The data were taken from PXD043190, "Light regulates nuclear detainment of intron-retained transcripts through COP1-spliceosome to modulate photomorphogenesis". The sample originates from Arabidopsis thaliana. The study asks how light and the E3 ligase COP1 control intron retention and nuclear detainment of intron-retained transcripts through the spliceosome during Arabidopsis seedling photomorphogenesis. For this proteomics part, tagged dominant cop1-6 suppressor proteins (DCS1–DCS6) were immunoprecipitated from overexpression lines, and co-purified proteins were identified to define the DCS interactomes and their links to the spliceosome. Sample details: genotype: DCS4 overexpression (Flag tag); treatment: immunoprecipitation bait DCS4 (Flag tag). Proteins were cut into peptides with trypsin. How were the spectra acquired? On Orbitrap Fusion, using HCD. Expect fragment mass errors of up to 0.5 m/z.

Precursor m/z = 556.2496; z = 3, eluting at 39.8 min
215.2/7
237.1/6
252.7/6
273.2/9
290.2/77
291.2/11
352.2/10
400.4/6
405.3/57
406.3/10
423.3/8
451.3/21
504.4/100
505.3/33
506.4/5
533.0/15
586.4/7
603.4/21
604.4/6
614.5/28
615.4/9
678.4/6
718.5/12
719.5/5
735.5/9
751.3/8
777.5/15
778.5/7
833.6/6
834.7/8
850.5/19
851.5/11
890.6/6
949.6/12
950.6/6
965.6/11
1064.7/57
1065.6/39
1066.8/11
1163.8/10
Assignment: VDVHYYGDDVVDDR - very high, 99%
Formula: C72H103N19O27
Mass error: -0.1 ppm
Precursor neutral mass: 1665.727 Da
Fragment ions: b2 at 215.2; y4++ at 252.7; y2-NH3 at 273.2; y2 at 290.2; y3 at 405.3; y3 M+1 at 406.3; a4 at 423.3; b4 at 451.3; y4 at 504.4; y4 M+1 at 505.3; b9++ at 533.0; y5 at 603.4; y5 M+1 at 604.4; b5 at 614.5; b5 M+1 at 615.4; y6 at 718.5; y6 M+1 at 719.5; b6 at 777.5; b6 M+1 at 778.5; y7 at 833.6; b7 at 834.7; y8 at 890.6; b8 at 949.6; b8 M+1 at 950.6; b9 at 1064.7; b9 M+1 at 1065.6; b10 at 1163.8